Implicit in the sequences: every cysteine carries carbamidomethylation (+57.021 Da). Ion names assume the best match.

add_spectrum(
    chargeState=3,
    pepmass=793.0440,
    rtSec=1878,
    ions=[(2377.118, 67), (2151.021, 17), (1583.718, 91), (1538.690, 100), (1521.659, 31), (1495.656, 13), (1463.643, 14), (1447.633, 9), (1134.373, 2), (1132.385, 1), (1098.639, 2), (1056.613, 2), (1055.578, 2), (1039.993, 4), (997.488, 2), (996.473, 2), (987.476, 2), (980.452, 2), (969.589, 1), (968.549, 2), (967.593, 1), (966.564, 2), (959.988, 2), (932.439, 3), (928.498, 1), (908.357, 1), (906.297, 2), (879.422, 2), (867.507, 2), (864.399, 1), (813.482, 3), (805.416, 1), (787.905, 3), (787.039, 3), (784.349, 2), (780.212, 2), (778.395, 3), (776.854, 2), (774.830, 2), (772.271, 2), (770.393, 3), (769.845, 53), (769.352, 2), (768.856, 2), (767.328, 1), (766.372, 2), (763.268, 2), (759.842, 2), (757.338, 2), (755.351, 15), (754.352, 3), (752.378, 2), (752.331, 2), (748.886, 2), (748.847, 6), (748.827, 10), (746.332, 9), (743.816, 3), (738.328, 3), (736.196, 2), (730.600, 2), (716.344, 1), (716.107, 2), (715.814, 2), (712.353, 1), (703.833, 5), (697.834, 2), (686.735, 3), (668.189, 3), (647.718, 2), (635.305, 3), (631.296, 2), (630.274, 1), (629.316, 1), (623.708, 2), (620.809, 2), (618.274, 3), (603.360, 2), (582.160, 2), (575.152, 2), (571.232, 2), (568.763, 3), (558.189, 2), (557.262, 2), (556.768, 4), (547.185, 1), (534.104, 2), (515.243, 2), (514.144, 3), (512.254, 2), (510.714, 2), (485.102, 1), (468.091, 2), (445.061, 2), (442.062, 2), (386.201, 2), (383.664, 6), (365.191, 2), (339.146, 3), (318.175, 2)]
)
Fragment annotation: 383.664: y(6)++; 386.201: b(4)+; 620.809: y(10)++; 697.834: y(12)-H2O++; 755.351: y(13)++; 787.039: precursor-H2O+++; 879.422: y(7)+; 932.439: b(16)++; 980.452: y(8)+; 987.476: y(16)-H2O++; 996.473: y(16)++; 1039.993: y(17)++; 2377.118: precursor+
Likeliest peptide: VQASYYRPGDFLTLHDDSHR
Probability correct: 0.90
Not ruled out: none
Mods: none
Theoretical neutral mass: 2376.1247 Da
Mass error: -6.1 ppm
Explained intensity: 18%
Bond coverage: 8 of 19
Species: Caulobacter vibrioides

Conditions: The sample analysed here came from Caulobacter vibrioides NA1000. Peptides were generated by digestion with trypsin. For these measurements the instrument was timsTOF Pro.